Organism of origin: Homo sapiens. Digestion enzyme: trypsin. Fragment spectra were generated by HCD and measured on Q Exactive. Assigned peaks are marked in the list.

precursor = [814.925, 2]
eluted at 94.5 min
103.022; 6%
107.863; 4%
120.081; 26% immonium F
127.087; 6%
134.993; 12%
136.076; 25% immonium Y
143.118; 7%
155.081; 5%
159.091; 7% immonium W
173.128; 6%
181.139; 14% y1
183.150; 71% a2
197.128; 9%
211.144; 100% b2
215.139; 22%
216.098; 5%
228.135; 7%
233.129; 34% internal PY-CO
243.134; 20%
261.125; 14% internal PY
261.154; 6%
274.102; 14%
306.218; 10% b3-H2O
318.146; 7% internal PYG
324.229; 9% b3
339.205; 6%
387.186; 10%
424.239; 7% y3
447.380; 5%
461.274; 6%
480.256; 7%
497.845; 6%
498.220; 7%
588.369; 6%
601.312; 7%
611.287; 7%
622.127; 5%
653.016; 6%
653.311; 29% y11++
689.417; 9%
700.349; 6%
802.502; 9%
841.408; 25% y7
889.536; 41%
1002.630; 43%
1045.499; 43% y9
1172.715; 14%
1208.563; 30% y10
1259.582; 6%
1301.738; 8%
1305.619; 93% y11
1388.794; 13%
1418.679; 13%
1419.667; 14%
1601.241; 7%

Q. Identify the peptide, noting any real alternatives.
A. LPLPYGFSAMQGWR[+6.0201] (99%)

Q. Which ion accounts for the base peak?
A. At m/z 211.144: b2, corresponding to the first 2 residues (LP), charge 1+.